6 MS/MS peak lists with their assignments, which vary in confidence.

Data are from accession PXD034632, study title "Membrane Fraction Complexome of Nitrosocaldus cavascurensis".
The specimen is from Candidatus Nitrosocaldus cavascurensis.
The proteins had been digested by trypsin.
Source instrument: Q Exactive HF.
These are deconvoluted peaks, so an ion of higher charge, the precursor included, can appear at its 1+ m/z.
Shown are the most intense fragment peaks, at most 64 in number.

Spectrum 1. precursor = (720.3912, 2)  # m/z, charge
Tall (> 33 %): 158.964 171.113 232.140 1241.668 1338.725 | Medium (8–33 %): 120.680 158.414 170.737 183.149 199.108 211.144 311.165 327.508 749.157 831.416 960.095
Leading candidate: TPPLISILEEDGR 70%
Peak annotations: y2 +GR = 232.14 | y7 = 831.42 | y11 = 1241.67 | y12 +P = 1338.73 | b2 +TP = 199.11 | a2 = 171.11 | int. PL-28 = 183.15 | int. PL = 211.14

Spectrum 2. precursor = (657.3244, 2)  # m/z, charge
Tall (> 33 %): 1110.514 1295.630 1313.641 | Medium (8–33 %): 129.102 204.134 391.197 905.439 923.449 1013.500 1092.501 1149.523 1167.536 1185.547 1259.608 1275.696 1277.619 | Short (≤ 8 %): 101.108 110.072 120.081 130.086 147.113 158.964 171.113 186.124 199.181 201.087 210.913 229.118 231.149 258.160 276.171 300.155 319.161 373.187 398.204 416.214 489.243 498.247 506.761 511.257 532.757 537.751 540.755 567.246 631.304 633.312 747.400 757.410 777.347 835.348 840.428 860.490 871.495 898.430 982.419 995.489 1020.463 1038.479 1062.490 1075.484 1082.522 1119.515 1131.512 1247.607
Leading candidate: no reliable match

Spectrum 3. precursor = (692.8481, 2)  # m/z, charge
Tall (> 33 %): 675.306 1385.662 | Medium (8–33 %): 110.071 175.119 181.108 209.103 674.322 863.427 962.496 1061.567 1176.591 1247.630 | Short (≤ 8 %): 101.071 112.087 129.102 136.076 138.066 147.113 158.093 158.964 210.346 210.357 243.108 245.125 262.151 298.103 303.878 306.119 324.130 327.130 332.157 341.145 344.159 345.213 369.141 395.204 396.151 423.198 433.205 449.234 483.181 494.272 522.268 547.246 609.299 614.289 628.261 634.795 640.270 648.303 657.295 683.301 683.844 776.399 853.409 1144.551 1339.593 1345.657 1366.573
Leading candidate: HADVVSPM(diox)LVER 85%
Calculated monoisotopic mass: 1383.6816 Da | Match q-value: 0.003 | Species: Candidatus Nitrosocaldus
Peak annotations: y1 +R = 175.12 | y6 = 776.40 | y7 +S = 863.43 | y8 +V = 962.50 | y9 +V = 1061.57 | y10 +D = 1176.59 | y11 +A = 1247.63 | b2 +HA = 209.10 | b3 +D = 324.13 | b4 +V = 423.20 | b5 +V = 522.27 | b6 +S = 609.30 | y1-17 = 158.09 | b3-18 = 306.12 | a2 = 181.11 | a4 = 395.20 | a5 = 494.27 | prec-18(2+) = 683.84 | imm. H = 110.07 | imm. R-17 = 112.09

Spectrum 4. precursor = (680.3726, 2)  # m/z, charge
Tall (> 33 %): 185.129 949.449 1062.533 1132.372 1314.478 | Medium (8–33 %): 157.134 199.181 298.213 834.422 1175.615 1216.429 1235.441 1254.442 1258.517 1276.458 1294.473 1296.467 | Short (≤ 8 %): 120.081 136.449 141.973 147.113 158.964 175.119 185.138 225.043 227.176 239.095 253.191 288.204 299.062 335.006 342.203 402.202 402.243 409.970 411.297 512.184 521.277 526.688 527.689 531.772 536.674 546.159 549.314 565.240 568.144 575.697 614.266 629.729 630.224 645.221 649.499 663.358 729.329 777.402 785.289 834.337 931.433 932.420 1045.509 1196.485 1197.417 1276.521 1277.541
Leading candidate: ALIIDGNNFNLR 99%
Calculated monoisotopic mass: 1358.7306 Da | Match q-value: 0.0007 | Species: Candidatus Nitrosocaldus | Peptide ends: one end was not made by the enzyme
Peak annotations: y1 +R = 175.12 | y2 +L = 288.20 | y3 +N = 402.24 | y4 +F = 549.31 | y5 +N = 663.36 | y6 +N = 777.40 | y7 +G = 834.42 | y8 +D = 949.45 | y9 +I = 1062.53 | y9(2+) = 531.77 | y10 +I = 1175.62 | b2 +AL = 185.13 | b3 +I = 298.21 | b4 +I = 411.30 | y8-18 = 931.43 | y8-17 = 932.42 | y9-17 = 1045.51 | a2 = 157.13 | int. LI-28 = 199.18 | int. LI = 227.18 | int. IID = 342.20 | imm. F = 120.08

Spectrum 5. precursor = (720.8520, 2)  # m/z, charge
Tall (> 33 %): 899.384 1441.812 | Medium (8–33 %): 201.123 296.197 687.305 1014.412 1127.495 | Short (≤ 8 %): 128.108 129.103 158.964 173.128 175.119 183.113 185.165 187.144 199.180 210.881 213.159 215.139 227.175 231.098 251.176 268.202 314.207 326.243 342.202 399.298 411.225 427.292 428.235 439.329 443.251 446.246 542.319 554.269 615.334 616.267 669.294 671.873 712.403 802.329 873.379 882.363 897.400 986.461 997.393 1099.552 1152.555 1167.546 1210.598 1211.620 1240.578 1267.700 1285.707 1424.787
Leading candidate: VTIIDPDANRDPD 99%
Calculated monoisotopic mass: 1439.6892 Da | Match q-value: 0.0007 | Species: Candidatus Nitrosocaldus | Peptide ends: one end was not made by the enzyme
Peak annotations: y2 +PD = 231.10 | y5 +NRD = 616.27 | y6 +A = 687.31 | y7 +D = 802.33 | y8 +P = 899.38 | y9 +D = 1014.41 | y10 +I = 1127.50 | y11 +I = 1240.58 | b2 +VT = 201.12 | b3 +I = 314.21 | b4 +I = 427.29 | b5 +D = 542.32 | b11 = 1210.60 | y6-18 = 669.29 | y8-17 = 882.36 | y9-17 = 997.39 | b2-18 = 183.11 | b3-18 = 296.20 | a2 = 173.13 | a4 = 399.30 | int. TI-28 = 187.14 | int. II-28 = 199.18 | int. TI = 215.14 | int. II = 227.18 | int. IID = 342.20 | int. TIID = 443.25 | int. PDANR = 554.27

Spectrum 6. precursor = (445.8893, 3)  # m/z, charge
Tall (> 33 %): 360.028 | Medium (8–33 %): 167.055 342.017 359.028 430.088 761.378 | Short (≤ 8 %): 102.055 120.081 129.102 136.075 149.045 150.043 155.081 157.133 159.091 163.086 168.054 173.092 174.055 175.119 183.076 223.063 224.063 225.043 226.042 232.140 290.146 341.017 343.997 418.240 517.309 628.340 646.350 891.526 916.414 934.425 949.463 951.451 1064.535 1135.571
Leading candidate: EAALW(kyn)DEVKDR 90%
Calculated monoisotopic mass: 1334.6466 Da | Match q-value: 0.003 | Species: Candidatus Nitrosocaldus
Peak annotations: y1 +R = 175.12 | y2 +D = 290.15 | y3 +K = 418.24 | y4 +V = 517.31 | y5 +E = 646.35 | y6 +D = 761.38 | y7 +W(kyn) = 951.45 | y8 +L = 1064.54 | y9 +A = 1135.57 | y5-18 = 628.34 | y7-17 = 934.43 | b2-18 = 183.08 | a1 = 102.06 | a2 = 173.09 | imm. W = 159.09